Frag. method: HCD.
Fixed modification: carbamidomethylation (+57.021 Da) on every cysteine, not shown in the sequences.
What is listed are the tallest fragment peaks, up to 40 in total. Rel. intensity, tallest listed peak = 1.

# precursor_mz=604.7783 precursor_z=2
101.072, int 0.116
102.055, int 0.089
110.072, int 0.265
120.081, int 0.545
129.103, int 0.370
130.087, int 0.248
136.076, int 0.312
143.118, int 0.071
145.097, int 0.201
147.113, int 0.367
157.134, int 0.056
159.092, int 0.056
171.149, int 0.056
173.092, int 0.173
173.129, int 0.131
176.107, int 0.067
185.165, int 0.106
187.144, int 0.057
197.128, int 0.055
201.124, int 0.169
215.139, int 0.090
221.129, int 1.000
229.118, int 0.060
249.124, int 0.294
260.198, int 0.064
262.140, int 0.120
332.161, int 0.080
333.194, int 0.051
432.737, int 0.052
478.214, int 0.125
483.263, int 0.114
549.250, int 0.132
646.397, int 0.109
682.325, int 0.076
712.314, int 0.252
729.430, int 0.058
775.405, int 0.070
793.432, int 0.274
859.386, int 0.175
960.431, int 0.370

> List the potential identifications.
TFTFYASEDK [confident, 99%]

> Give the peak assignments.
102.055 = imm. E, 120.081 = imm. F, 129.103 = y1-H2O+, 130.087 = y1-NH3+, 136.076 = imm. Y, 147.113 = y1+, 221.129 = a2+, 249.124 = b2+, 262.140 = y2+, 332.161 = b3-H2O+, 478.214 = y4+, 549.250 = y5+, 712.314 = y6+, 859.386 = y7+, 960.431 = y8+

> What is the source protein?
Betaine--homocysteine S-methyltransferase 1 (BHMT, Q93088), residues 73 to 82.

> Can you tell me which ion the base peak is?
The ion a2+ accounts for m/z 221.129: the first 2 residues (TF), charge 1+, minus CO.